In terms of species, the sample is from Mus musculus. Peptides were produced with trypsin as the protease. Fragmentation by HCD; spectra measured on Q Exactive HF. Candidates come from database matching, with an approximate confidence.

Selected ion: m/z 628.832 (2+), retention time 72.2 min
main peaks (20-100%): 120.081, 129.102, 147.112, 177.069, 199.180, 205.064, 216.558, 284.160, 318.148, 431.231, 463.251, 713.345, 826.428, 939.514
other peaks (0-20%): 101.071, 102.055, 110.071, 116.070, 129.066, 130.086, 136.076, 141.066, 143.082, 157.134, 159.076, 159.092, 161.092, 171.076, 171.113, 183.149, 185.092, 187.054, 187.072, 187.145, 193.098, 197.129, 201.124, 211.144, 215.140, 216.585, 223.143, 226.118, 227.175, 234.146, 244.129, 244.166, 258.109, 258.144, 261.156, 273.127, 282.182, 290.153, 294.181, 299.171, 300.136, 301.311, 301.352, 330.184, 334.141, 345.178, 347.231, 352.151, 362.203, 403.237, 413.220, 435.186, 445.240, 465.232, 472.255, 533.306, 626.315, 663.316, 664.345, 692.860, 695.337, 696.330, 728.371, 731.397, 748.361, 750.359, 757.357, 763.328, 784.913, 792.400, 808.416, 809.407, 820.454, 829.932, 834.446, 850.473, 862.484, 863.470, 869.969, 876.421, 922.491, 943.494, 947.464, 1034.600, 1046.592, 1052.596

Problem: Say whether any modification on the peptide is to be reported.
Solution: Modifications to report: none.

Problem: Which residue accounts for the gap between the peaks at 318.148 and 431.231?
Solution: The two peaks differ by 113.083; this matches leucine or isoleucine (L/I), residue mass 113.084.

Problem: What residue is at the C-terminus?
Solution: Lysine, symbol K.

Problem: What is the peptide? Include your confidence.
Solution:
1. TCLLISYTTNK	near certain, 99%

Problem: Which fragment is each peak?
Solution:
318.148,b3
826.428,y7
713.345,y6
205.064,b2
939.514,y8
129.102,y1-H2O
431.231,b4
177.069,a2
199.180,LL-CO internal
147.112,y1
463.251,y4
261.156,y2
362.203,y3
227.175,LL internal
626.315,y5
136.076,Imm-Y
403.237,a4
130.086,y1-NH3
1052.596,y9
201.124,IS internal
808.416,y7-H2O
290.153,a3
695.337,y6-H2O
244.129,y2-NH3
413.220,b4-H2O
352.151,SYT internal
809.407,y7-NH3
330.184,CLL internal
345.178,y3-NH3
300.136,b3-H2O
334.141,SYT-H2O internal
465.232,ISYT internal
922.491,y8-NH3
445.240,y4-H2O
187.054,b2-H2O

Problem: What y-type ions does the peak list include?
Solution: y1, y2, y3, y4, y5, y6, y7, y8 and y9.